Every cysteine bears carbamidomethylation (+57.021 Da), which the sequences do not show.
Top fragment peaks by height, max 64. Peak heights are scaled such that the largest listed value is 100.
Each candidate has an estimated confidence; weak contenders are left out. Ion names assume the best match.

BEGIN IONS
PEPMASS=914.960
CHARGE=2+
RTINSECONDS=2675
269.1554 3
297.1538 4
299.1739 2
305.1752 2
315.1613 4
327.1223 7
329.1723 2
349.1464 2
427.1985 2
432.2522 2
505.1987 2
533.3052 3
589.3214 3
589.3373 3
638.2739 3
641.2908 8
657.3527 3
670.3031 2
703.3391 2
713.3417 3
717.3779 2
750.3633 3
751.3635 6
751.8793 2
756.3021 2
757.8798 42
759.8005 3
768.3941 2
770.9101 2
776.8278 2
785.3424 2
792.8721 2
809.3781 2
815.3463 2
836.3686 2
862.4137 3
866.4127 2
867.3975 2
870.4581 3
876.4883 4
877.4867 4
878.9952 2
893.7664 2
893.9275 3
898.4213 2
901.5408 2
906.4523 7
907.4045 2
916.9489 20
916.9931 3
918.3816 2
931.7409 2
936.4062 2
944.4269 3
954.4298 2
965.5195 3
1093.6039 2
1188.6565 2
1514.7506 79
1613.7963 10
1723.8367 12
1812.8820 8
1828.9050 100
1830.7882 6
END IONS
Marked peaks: -
Top hit: unidentified

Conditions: Digestion was done with trypsin.